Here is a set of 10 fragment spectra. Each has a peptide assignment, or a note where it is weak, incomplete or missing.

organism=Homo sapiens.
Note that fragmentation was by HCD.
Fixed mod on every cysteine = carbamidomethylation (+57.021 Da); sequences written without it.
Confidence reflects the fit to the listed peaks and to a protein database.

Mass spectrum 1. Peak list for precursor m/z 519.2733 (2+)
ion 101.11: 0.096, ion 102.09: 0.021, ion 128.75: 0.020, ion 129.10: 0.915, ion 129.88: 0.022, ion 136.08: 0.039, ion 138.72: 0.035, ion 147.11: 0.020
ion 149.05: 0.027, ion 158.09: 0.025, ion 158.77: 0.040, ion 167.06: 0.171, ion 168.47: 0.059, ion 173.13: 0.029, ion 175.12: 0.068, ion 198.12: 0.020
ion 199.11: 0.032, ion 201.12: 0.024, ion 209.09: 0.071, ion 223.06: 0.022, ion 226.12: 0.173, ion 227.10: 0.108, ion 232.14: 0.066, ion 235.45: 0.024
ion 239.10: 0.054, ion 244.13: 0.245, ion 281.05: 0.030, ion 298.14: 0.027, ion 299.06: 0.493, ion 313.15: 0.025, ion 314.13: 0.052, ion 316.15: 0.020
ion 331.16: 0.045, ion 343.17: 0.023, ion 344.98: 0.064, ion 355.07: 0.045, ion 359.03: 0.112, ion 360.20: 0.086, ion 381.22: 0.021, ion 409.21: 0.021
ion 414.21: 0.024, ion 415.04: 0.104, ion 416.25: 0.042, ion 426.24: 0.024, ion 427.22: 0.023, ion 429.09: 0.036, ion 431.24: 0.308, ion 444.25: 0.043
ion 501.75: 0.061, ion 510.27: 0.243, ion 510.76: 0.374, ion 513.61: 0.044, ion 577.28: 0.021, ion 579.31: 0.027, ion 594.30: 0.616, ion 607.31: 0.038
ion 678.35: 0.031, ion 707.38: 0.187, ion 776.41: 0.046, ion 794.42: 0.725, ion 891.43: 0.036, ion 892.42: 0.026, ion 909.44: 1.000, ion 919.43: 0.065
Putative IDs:
  KDSLYAQGR (very strong, 99%)
Ion assignments:
175.12 → y1 +R
232.14 → y2 +G
360.20 → y3 +Q
431.24 → y4 +A
594.30 → y5 +Y
707.38 → y6 +L
794.42 → y7 +S
909.44 → y8 +D
244.13 → b2 +KD
331.16 → b3 +S
444.25 → b4 +L
607.31 → b5 +Y
678.35 → b6 +A
158.09 → y1-17
343.17 → y3-17
414.21 → y4-17
577.28 → y5-17
776.41 → y7-18
891.43 → y8-18
892.42 → y8-17
226.12 → b2-18
227.10 → b2-17
313.15 → b3-18
314.13 → b3-17
426.24 → b4-18
427.22 → b4-17
101.11 → a1
416.25 → a4
579.31 → a5
510.27 → prec-18^2+
510.76 → prec-17^2+
173.13 → int. SL-28
201.12 → int. SL
298.14 → int. DSL-18
316.15 → int. DSL
136.08 → immonium Y

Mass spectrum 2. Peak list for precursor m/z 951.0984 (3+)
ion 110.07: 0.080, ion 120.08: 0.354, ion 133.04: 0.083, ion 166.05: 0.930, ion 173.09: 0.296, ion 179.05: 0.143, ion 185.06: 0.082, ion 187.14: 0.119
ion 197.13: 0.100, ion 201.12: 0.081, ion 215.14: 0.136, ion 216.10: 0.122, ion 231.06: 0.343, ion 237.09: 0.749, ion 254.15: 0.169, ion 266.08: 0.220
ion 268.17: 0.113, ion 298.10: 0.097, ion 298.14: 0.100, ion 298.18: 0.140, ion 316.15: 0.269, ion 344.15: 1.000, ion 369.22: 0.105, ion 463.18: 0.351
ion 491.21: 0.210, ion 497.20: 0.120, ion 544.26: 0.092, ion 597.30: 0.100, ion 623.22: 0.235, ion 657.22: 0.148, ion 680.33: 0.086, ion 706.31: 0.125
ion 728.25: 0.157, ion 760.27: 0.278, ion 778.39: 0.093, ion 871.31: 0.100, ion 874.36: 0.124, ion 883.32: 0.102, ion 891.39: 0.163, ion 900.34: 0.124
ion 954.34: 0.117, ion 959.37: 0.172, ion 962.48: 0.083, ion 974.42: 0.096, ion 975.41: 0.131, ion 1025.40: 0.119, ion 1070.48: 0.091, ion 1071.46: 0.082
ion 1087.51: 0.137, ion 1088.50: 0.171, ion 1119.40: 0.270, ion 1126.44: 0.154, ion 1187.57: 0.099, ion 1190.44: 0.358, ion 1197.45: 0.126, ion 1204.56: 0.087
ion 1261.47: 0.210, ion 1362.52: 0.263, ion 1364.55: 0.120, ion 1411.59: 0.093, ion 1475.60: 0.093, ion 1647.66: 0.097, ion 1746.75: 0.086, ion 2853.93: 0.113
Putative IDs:
  DDLFNTNATIVATLTAACAQHCPEAM(+15.99) (very strong, 99%)
Ion assignments:
166.05 → y1 +M(+15.99)
237.09 → y2 +A
463.18 → y4 +PE
623.22 → y5 +C
760.27 → y6 +H
959.37 → y8 +AQ
1119.40 → y9 +C
1190.44 → y10 +A
1261.47 → y11 +A
1362.52 → y12 +T
1475.60 → y13 +L
1746.75 → y16 +VAT
231.06 → b2 +DD
344.15 → b3 +L
491.21 → b4 +F
706.31 → b6 +NT
891.39 → b8 +NA
173.09 → y2-64
871.31 → y7-17
1126.44 → y10-64
874.36 → b8-17
974.42 → b9-18
975.41 → b9-17
1087.51 → b10-18
1088.50 → b10-17
1187.57 → b11-17
316.15 → a3
187.14 → int. TI-28
197.13 → int. TI-18
215.14 → int. TI
216.10 → int. NT
298.10 → int. HC
298.14 → int. PEA
110.07 → immonium H
120.08 → immonium F
133.04 → immonium C(cam)

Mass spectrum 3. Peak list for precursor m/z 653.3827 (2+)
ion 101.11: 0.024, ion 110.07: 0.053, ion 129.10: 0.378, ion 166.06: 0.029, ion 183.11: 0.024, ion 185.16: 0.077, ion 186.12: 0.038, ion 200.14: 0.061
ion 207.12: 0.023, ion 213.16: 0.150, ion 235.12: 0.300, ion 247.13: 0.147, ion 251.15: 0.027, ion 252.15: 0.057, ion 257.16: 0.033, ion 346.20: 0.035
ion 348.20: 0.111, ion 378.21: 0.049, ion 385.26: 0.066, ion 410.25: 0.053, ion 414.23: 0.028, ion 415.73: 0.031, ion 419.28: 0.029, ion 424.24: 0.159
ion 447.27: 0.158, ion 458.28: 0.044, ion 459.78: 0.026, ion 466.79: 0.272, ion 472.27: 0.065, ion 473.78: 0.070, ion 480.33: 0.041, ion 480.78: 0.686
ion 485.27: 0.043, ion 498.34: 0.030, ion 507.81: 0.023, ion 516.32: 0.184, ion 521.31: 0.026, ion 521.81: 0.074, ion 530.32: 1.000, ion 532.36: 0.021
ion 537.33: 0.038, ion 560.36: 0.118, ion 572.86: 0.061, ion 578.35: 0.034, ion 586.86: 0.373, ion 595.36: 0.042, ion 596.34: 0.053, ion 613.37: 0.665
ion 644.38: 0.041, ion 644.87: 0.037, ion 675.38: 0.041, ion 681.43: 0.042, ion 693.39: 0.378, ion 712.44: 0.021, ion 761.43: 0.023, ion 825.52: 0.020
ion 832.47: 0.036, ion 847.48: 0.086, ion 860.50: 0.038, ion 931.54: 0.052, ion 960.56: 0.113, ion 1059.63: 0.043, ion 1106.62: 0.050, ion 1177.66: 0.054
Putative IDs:
  KAGKLDPHLVLD (very strong, 99%)
Ion assignments:
247.13 → y2 +LD
346.20 → y3 +V
596.34 → y5 +HL
693.39 → y6 +P
1106.62 → y10
1177.66 → y11 +A
200.14 → b2 +KA
257.16 → b3 +G
385.26 → b4 +K
498.34 → b5 +L
613.37 → b6 +D
847.48 → b8 +PH
424.24 → b8^2+
960.56 → b9 +L
480.78 → b9^2+
1059.63 → b10 +V
530.32 → b10^2+
586.86 → b11^2+ +L
675.38 → y6-18
183.11 → b2-17
480.33 → b5-18
595.36 → b6-18
415.73 → b8-17^2+
472.27 → b9-17^2+
521.31 → b10-18^2+
521.81 → b10-17^2+
578.35 → b11-17^2+
101.11 → a1
185.16 → int. LV-28
186.12 → int. GK
207.12 → int. PH-28
213.16 → int. LV
235.12 → int. PH
251.15 → int. HL
348.20 → int. PHL
414.23 → int. GKLD
447.27 → int. PHLV
560.36 → int. PHLVL
110.07 → immonium H

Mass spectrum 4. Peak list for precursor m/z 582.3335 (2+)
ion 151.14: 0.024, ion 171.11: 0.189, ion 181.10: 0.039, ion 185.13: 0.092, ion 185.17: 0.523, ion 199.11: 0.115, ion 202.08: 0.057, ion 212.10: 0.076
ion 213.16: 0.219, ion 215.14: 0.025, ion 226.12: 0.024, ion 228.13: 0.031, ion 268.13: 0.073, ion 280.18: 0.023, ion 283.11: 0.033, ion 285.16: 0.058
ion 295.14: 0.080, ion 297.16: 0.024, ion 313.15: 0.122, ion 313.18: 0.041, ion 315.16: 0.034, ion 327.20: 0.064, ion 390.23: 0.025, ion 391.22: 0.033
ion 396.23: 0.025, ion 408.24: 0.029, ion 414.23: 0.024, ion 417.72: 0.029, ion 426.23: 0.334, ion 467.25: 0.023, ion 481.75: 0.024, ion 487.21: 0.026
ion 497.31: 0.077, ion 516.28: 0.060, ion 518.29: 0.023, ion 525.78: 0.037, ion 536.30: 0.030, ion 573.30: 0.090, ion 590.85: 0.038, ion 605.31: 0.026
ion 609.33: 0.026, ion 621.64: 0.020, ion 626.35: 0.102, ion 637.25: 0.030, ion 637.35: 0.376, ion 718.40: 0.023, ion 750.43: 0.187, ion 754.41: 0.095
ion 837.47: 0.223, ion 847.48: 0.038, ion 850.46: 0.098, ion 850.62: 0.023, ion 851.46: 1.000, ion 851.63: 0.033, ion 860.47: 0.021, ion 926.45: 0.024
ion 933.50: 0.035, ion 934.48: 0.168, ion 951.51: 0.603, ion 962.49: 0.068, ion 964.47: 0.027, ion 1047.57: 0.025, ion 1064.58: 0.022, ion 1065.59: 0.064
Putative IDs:
  VNLSIM(+15.99)VKML (weak, 60%)
  VLNPKAHSQAV (very weak, 10%)
Ion assignments, taking the likeliest candidate:
637.35 → y5
750.43 → y6 +I
837.47 → y7 +S
1064.58 → y9 +NL
327.20 → b3 +VNL
414.23 → b4 +S
933.50 → y8-17
467.25 → y8-17^2+
1047.57 → y9-17
396.23 → b4-18

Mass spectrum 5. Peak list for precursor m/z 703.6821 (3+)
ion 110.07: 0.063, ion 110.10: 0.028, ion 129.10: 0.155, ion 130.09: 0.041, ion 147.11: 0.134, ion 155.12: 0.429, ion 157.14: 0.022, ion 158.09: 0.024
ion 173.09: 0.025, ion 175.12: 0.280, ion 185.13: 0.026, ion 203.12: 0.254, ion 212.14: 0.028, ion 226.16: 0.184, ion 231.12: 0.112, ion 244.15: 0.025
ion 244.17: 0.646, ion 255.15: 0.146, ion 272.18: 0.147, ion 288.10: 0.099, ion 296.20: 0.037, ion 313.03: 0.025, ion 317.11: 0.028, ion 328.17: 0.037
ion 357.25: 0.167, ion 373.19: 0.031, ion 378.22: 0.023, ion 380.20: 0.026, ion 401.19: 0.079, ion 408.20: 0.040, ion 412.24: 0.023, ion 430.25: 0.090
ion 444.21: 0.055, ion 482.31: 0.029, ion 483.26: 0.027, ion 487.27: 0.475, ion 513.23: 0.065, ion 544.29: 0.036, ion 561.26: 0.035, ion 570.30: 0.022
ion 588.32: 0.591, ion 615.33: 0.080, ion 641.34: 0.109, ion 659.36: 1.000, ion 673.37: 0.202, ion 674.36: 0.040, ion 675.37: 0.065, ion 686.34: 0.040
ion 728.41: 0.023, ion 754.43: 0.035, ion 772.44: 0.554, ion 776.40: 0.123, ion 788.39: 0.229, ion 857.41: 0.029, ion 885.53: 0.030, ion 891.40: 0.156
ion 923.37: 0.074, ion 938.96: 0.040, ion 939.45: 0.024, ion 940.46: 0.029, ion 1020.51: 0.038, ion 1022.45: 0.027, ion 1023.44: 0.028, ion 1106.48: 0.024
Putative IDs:
  (+42.01)-DGSQITYEKCLIATGGTPR (strong, 90%)
Ion assignments:
175.12 → y1 +R
272.18 → y2 +P
430.25 → y4 +GT
487.27 → y5 +G
588.32 → y6 +T
659.36 → y7 +A
772.44 → y8 +I
885.53 → y9 +L
158.09 → y1-17
255.15 → y2-17
412.24 → y4-18
570.30 → y6-18
641.34 → y7-18
754.43 → y8-18
157.14 → int. IA-28
173.09 → int. AT
185.13 → int. IA

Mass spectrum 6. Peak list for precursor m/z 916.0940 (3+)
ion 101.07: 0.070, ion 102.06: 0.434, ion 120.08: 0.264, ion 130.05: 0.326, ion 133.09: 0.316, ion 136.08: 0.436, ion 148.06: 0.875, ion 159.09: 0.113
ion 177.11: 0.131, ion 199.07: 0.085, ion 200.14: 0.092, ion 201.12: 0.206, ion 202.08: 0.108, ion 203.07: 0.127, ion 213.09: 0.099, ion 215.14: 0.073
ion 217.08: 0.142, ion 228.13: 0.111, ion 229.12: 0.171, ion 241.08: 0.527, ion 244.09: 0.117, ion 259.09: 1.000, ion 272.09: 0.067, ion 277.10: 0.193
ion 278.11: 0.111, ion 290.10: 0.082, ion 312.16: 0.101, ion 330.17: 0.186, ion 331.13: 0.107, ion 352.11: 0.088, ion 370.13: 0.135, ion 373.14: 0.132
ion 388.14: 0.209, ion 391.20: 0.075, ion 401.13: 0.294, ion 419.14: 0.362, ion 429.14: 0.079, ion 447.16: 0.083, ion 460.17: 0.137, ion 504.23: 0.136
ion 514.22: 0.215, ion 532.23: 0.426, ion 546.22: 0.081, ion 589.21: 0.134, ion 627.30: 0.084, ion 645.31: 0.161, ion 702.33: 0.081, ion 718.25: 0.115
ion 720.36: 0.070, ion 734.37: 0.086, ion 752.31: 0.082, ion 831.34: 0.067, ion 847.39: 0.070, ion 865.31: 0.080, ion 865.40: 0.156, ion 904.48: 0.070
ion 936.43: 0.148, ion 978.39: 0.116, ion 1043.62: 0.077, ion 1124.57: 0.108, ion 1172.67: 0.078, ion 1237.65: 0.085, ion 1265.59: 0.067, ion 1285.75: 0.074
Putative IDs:
  SDSEIIGYALDTLYNIISNEEEEE (very strong, 99%)
Ion assignments:
148.06 → y1 +E
277.10 → y2 +E
865.31 → y7
978.39 → y8 +I
203.07 → b2 +SD
290.10 → b3 +S
419.14 → b4 +E
532.23 → b5 +I
645.31 → b6 +I
702.33 → b7 +G
865.40 → b8 +Y
936.43 → b9 +A
1265.59 → b12 +LDT
130.05 → y1-18
259.09 → y2-18
388.14 → y3-18
272.09 → b3-18
401.13 → b4-18
514.22 → b5-18
627.30 → b6-18
847.39 → b8-18
504.23 → a5
199.07 → int. SE-18
200.14 → int. NI-28
201.12 → int. IS
202.08 → int. SN
215.14 → int. TL
217.08 → int. SE
228.13 → int. NI
229.12 → int. LD
244.09 → int. NE
278.11 → int. YN
312.16 → int. SEI-18
330.17 → int. SEI
331.13 → int. SNE
373.14 → int. NEE
391.20 → int. LYN
460.17 → int. SNEE
102.06 → immonium E
136.08 → immonium Y

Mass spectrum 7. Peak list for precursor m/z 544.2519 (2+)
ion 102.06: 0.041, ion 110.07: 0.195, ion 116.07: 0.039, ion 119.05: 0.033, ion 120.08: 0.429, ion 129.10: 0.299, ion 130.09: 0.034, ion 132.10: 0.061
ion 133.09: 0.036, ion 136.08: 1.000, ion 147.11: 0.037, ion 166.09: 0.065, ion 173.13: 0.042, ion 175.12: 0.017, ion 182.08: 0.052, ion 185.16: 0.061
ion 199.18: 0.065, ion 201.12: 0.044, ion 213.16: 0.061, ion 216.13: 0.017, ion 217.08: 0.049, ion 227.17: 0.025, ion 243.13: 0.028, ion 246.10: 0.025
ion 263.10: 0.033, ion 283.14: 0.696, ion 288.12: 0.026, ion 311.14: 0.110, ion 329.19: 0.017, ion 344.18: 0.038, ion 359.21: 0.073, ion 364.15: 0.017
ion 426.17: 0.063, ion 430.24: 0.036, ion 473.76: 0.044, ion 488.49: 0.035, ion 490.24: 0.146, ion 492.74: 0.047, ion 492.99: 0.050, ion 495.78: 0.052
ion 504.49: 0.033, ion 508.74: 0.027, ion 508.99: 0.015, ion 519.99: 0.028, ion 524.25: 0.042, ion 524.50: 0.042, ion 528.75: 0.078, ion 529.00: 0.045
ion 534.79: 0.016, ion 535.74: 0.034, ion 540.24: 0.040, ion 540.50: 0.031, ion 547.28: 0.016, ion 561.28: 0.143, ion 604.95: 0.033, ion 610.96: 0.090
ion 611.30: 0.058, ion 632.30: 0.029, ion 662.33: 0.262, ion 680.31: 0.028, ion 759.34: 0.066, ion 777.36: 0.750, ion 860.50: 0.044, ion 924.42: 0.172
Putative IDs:
  YFDTAMSRP (very strong, 99%)
Ion assignments:
116.07 → y1 +P
359.21 → y3 +SR
490.24 → y4 +M
561.28 → y5 +A
662.33 → y6 +T
777.36 → y7 +D
924.42 → y8 +F
311.14 → b2 +YF
426.17 → b3 +D
759.34 → y7-18
283.14 → a2
217.08 → int. DT
263.10 → int. FD
288.12 → int. DTA
364.15 → int. FDT
120.08 → immonium F
136.08 → immonium Y

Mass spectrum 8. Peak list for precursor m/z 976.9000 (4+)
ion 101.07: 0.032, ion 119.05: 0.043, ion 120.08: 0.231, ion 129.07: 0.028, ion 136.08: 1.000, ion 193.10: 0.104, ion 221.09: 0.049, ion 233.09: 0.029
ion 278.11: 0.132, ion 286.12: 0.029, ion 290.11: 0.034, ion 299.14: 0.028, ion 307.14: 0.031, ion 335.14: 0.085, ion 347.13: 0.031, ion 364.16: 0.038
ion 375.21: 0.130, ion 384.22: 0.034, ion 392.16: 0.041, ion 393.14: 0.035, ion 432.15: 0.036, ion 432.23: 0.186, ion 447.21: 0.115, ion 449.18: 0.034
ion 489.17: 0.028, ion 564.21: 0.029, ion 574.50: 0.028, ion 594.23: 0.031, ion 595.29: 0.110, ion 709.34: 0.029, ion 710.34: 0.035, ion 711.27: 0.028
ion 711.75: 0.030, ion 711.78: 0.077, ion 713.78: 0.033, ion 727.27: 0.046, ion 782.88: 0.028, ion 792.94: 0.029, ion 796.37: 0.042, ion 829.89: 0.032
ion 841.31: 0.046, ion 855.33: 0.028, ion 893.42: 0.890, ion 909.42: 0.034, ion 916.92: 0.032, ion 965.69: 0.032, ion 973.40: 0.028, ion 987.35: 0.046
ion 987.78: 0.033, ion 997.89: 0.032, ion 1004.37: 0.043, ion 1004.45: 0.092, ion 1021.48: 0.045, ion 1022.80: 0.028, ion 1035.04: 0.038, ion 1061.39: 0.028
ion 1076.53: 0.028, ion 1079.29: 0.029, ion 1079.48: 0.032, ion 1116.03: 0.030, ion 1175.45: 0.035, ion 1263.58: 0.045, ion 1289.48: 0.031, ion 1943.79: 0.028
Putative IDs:
  GGYGGGYDNYGGGNYGSGNYNDFGNYNQQPSNYGPMK isolated at M+1 (moderate, 65%)
  GGYGGGYDNYGGGNYGSGNYN(+0.98)DFGNYNQQPSNYGPMK (very weak, 5%)
  GGYGGGYDNYGGGNYGSGN(+0.98)YNDFGNYNQQPSNYGPMK (very weak, 5%)
  GGYGGGYDNYGGGNYGSGNYNDFGN(+0.98)YNQQPSNYGPMK (very weak, 5%)
Ion assignments, taking the likeliest candidate:
375.21 → y3 +PMK
432.23 → y4 +G
595.29 → y5 +Y
709.34 → y6 +N
796.37 → y7 +S
893.42 → y8 +P
447.21 → y8^2+
1021.48 → y9 +Q
1263.58 → y11 +NQ
278.11 → b3 +GGY
335.14 → b4 +G
392.16 → b5 +G
449.18 → b6 +G
727.27 → b8 +YD
841.31 → b9 +N
1004.37 → b10 +Y
1061.39 → b11 +G
1175.45 → b13 +GG
1289.48 → b14 +N
1004.45 → y9-17
594.23 → b7-18
987.35 → b10-17
307.14 → a4
364.16 → a5
193.10 → int. GY-28
221.09 → int. GY
286.12 → int. GGGN
299.14 → int. PSN
393.14 → int. YDN
101.07 → immonium Q
120.08 → immonium F
136.08 → immonium Y
710.34 → y6 iso1

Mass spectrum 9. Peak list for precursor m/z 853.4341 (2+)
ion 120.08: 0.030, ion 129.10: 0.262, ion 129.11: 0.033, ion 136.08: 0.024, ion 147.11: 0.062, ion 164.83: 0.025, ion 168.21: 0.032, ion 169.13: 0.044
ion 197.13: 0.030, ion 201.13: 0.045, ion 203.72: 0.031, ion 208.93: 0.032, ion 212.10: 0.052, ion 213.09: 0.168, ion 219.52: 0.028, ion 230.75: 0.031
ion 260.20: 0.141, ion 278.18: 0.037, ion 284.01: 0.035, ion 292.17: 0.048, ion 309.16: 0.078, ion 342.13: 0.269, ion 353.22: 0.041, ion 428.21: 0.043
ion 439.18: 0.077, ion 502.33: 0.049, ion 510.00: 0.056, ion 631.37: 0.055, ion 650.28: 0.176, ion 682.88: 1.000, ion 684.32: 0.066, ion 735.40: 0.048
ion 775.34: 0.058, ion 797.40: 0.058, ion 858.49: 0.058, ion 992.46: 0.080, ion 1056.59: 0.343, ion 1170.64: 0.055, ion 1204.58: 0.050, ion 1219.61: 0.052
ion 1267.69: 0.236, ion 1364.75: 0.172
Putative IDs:
  PDEPPNPTNIEEILK (very strong, 99%)
Ion assignments:
147.11 → y1 +K
260.20 → y2 +L
502.33 → y4 +EI
631.37 → y5 +E
858.49 → y7 +NI
1056.59 → y9 +PT
1170.64 → y10 +N
1267.69 → y11 +P
1364.75 → y12 +P
682.88 → y12^2+
213.09 → b2 +PD
342.13 → b3 +E
439.18 → b4 +P
650.28 → b6 +PN
129.10 → y1-18
212.10 → int. PN
309.16 → int. PPN
684.32 → int. PTNIEE

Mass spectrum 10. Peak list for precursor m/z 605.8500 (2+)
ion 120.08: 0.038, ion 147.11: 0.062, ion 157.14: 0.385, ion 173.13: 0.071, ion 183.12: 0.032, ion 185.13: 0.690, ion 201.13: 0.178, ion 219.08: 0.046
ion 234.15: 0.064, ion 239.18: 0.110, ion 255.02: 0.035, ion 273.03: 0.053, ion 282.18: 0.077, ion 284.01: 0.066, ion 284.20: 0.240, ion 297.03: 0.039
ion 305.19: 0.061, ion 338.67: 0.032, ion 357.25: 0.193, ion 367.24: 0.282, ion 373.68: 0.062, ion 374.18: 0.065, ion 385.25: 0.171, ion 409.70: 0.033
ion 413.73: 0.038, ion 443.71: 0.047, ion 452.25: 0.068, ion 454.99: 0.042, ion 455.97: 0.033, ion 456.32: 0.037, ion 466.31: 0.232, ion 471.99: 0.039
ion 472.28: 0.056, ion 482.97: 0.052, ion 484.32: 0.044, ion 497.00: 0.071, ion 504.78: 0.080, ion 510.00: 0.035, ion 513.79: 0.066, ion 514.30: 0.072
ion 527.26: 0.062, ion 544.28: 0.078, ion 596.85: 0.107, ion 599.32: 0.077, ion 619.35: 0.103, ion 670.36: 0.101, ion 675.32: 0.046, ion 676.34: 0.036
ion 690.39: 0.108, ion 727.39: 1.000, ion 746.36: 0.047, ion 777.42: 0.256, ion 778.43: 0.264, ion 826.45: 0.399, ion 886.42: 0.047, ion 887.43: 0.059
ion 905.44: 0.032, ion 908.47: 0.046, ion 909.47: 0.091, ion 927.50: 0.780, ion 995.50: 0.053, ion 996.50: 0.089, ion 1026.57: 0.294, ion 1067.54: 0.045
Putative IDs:
  ALVTVGAFFASK (very strong, 99%)
Ion assignments:
147.11 → y1 +K
234.15 → y2 +S
305.19 → y3 +A
452.25 → y4 +F
599.32 → y5 +F
670.36 → y6 +A
727.39 → y7 +G
826.45 → y8 +V
413.73 → y8^2+
927.50 → y9 +T
1026.57 → y10 +V
513.79 → y10^2+
185.13 → b2 +AL
284.20 → b3 +V
385.25 → b4 +T
484.32 → b5 +V
504.78 → y10-18^2+
367.24 → b4-18
466.31 → b5-18
157.14 → a2
357.25 → a4
456.32 → a5
596.85 → prec-18^2+
173.13 → int. VT-28
183.12 → int. VT-18
201.13 → int. VT
120.08 → immonium F
514.30 → y10^2+ iso1